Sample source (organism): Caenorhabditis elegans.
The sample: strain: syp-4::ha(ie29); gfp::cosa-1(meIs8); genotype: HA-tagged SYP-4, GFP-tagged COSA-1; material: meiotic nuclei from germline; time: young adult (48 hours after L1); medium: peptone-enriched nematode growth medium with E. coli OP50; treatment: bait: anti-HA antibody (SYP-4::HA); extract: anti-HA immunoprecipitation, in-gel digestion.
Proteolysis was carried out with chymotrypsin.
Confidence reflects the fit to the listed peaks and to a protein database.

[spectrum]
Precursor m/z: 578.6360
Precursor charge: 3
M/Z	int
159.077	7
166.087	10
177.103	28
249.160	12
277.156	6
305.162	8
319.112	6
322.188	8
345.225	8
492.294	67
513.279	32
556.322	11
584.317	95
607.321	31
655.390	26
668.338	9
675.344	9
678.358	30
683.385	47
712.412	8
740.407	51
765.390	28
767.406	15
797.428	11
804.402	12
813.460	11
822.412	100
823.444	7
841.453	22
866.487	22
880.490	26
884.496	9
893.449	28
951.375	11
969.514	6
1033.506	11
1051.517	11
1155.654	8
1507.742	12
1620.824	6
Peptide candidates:
1. RNIEAVGTAGSADGIRF (0.99)
Molecular formula: C73H120N24O25
Calculated mass: 1732.8856 Da
Precursor mass error: +0.3 ppm
Matched intensity: 77%
Backbone bonds with an ion: 12 of 16
Protein: 15-oxoprostaglandin 13-reductase (CELE_F39B2.3, O45496)
Position in protein: 170-186
Species: Caenorhabditis elegans
Precursor neutral mass: 1732.886 Da
Order not fixed by the main ion series: R1-E4, G14-I15
Peak annotations:
  159.077 int. GT
  166.087 y(1)
  305.162 y(2)-17
  322.188 y(2)
  492.294 y(4)
  513.279 b(4)
  556.322 a(5)
  584.317 b(5)
  607.321 y(5)
  655.390 a(6)
  678.358 y(6)
  683.385 b(6)
  712.412 a(7)
  740.407 b(7)
  765.390 y(7)
  804.402 y(8)-18
  813.460 a(8)
  822.412 y(8)
  823.444 b(8)-18
  841.453 b(8)
  893.449 y(9)
  969.514 b(10)
  1033.506 y(11)-18
  1051.517 y(11)